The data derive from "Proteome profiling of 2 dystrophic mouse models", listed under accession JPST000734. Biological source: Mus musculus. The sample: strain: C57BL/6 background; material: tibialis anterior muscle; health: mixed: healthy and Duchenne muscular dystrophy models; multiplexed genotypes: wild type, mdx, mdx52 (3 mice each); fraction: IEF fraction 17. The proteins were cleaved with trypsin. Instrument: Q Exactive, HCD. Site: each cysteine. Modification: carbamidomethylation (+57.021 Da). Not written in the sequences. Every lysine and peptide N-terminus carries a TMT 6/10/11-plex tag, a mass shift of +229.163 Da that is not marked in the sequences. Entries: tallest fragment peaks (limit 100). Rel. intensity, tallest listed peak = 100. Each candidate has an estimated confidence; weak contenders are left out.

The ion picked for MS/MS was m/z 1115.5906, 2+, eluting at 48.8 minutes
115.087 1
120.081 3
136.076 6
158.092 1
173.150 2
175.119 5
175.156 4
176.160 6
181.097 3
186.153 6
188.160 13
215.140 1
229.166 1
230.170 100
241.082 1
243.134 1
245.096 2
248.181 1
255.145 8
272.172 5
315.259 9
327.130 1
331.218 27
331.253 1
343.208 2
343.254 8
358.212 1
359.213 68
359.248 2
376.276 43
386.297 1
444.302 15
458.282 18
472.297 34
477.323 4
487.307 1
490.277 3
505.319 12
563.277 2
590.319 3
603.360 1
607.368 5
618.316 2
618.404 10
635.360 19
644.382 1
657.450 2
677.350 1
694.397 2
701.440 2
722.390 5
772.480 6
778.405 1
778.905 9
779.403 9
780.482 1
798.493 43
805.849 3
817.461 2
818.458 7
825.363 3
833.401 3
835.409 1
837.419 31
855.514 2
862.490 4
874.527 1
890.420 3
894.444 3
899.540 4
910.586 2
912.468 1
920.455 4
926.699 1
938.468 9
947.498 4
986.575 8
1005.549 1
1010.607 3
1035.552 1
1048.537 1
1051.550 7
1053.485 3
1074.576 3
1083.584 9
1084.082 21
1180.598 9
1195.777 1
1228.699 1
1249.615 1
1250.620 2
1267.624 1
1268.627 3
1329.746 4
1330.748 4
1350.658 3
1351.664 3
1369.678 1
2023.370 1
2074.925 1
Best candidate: EIYSDTLESTPM[+15.9949]LEK
Confidence: fairly high, 90%
Monoisotopic mass: 2229.1492 Da
Source protein: Inositol polyphosphate-5-phosphatase A (Inpp5a, Q7TNC9)
Location: 134-148
Taxon: Mus musculus
Precursor neutral mass: 2229.167 Da
Residues the ladder does not order: P11-M12
What each peak is: whole tag (230.170), b(1) (359.213), y(5)-CH4SO (798.493), y(1) (376.276), b(2) (472.297), b(5) (837.419), a(1) (331.218), precursor-CH4SO²⁺ iso1 (1084.082), b(3) (635.360), a(2) (444.302), y(2) (505.319), y(3) (618.404), b(6) (938.468), precursor-CH4SO²⁺ (1083.584), b(8) (1180.598), y(7)-CH4SO (986.575), b(7) (1051.550), imm Y (136.076), a(3) (607.368), b(4) (722.390), y(10)-CH4SO iso1 (1330.748), y(5) (862.490), y(10)-CH4SO (1329.746), y(6)-CH4SO (899.540), b(6)-H2O (920.455), b(10)-H2O iso1 (1351.664), b(10)-H2O (1350.658), y(1)-NH3 (359.248), y(4)-CH4SO (701.440), a(4) (694.397), PM[+15.9949] internal (245.096), b(9)-H2O iso1 (1250.620), b(9) (1267.624), TL internal (215.140), y(9)-CH4SO (1228.699), b(9)-H2O (1249.615), LE internal (243.134), y(2)-H2O (487.307)
Another precursor seems to contribute: LDCSQGYTEENTIFAPR/2 at m/z 1115.54, with y(1) (175.119), y(2) (272.172), y(3) (343.208), b(2) (458.282), y(4) (490.277), y(5) (603.360), b(3) (618.316), b(5) (833.401), b(6) (890.420), y(8) (947.498), b(7) (1053.485)